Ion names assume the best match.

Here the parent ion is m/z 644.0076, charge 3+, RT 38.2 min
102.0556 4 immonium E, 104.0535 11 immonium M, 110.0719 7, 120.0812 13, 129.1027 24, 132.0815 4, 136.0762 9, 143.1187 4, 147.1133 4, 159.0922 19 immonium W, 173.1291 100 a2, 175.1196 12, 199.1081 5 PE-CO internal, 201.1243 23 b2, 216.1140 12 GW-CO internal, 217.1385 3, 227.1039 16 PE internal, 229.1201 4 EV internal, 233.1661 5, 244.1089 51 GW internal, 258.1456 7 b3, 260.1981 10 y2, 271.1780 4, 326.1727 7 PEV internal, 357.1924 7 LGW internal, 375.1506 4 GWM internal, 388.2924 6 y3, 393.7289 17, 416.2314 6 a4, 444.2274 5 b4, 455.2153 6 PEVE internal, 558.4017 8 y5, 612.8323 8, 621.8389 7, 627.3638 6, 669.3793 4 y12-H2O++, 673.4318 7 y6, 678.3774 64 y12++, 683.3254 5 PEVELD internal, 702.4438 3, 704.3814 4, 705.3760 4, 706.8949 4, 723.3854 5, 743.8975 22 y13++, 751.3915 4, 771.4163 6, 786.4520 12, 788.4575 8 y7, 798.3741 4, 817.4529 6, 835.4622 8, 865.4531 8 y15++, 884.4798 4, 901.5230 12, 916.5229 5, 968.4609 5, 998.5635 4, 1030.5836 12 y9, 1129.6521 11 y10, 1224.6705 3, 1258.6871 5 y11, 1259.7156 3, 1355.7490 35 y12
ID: SLGWMPEVELDDGIKKI (99%)
Mods: none; Formula: C87H140N20O27S; Species: Methanococcus maripaludis

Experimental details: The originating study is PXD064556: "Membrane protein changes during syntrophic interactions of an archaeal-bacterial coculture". The study's record names Nitratidesulfovibrio vulgaris str. Hildenborough and Methanococcus maripaludis S2. Experimental condition: material: whole cells; medium: CCMA medium, anaerobic, 37 °C; time: stationary phase. The digesting enzyme was trypsin. Setup: Orbitrap Exploris 480, HCD.